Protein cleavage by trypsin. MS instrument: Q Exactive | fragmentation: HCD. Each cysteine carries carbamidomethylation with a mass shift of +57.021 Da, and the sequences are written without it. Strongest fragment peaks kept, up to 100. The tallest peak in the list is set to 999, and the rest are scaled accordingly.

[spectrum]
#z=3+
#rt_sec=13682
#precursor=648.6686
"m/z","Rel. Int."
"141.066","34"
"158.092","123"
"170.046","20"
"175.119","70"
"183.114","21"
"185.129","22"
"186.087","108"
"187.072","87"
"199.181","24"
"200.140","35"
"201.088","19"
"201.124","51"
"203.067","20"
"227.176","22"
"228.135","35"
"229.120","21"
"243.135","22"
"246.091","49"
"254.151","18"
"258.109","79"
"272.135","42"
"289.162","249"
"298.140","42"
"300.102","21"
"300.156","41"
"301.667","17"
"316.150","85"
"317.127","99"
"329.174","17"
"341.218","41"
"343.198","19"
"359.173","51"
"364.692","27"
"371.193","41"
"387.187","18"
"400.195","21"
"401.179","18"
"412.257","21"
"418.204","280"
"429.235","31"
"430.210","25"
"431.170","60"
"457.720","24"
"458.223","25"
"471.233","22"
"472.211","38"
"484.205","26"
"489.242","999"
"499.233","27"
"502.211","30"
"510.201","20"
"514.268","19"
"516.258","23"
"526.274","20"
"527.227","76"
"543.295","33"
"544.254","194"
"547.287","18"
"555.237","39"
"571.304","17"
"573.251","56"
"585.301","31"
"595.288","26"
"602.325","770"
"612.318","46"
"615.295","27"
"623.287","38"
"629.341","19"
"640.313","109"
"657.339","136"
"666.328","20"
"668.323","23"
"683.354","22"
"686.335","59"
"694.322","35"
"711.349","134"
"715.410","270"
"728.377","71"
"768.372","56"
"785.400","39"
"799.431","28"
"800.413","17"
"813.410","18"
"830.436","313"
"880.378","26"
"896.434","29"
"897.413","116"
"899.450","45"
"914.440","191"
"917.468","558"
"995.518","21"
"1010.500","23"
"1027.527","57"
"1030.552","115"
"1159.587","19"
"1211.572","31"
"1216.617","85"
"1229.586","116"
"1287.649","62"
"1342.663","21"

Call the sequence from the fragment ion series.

The precursor ion at m/z 648.6686 carries charge 3+, so its neutral mass is 1942.984 Da.

Stepping through the y ions from the C-terminus, beginning from water plus a proton (19.018):
y1 175.119: +156.101 = R
y2 289.162: +114.043 = N
y3 418.204: +129.042 = E
y4 489.242: +71.038 = A
y5 602.325: +113.083 = L/I
y6 715.410: +113.085 = L/I
y7 830.436: +115.026 = D
y8 917.468: +87.032 = S
y9 1030.552: +113.084 = L/I
y10 1159.587: +129.035 = E
y11 1216.617: +57.030 = G
y12 1287.649: +71.032 = A
The whole peptide (MH+) lies 656.34 above the last y ion, matching an unresolved gap

The b series is read from the N-terminus and starts from a proton (1.007):
b2 186.087: +185.080 = a gap (could be A + N, or G + Q, in either order)
b3 317.127: +131.040 = M
b4 431.170: +114.043 = N
b5 544.254: +113.084 = L/I
b6 657.339: +113.085 = L/I
b7 728.377: +71.038 = A
b8 785.400: +57.023 = G
b9 914.440: +129.040 = E
b10 1027.527: +113.087 = L/I
b12 1229.586: +202.059 = a gap (could be A + M, or D + S, in either order)
b13 1342.663: +113.077 = L/I

What the steps support is <gap 185.080>MNLLAGELSDLLAENR; they leave the rest open. Mass does not tell L from I, so L stands for either.

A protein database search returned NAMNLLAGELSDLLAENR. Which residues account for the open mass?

185.080 Da is NA, whose residues add up to 185.080.
Total: 1942.978 Da calculated, 1942.984 Da from the precursor.

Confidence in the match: secure
Marked peaks: y(1) (175.12); y(2) (289.16); y(3) (418.20); y(4) (489.24); y(5) (602.33); y(5)^2 (301.67); y(6) (715.41); y(7) (830.44); y(8) (917.47); y(9) (1030.55); y(10) (1159.59); y(11) (1216.62); y(12) (1287.65); y(15)^3 (543.30); b(2) (186.09); b(3) (317.13); b(4) (431.17); b(5) (544.25); b(6) (657.34); b(7) (728.38); b(8) (785.40); b(9) (914.44); b(10) (1027.53); b(12) (1229.59); b(13) (1342.66); y(2)-NH3 (272.14); y(3)-H2O (400.20); y(3)-NH3 (401.18); y(4)-H2O (471.23); y(4)-NH3 (472.21); y(5)-NH3 (585.30); y(7)-NH3 (813.41); y(8)-H2O (899.45); b(3)-NH3 (300.10); b(5)-NH3 (527.23); b(6)-NH3 (640.31); b(7)-NH3 (711.35); b(8)-NH3 (768.37); b(9)-H2O (896.43); b(9)-NH3 (897.41); b(10)-NH3 (1010.50); b(12)-H2O (1211.57); a(2) (158.09); a(5) (516.26); a(6) (629.34); internal LS-H2O (183.11); internal LA (185.13); internal GE (187.07); internal LL-CO (199.18); internal NL-CO (200.14); internal AE (201.09); internal LS (201.12); internal SD (203.07); internal LL (227.18); internal NL (228.14); internal DL (229.12); internal EL (243.14); internal MN (246.09); internal AGE (258.11); internal LSD-H2O (298.14); internal GEL (300.16); internal LSD (316.15); internal NLL (341.22); internal MNL (359.17); internal LAGE (371.19); internal GELS (387.19); internal NLLA (412.26); internal LSDL (429.24); internal AMNL (430.21)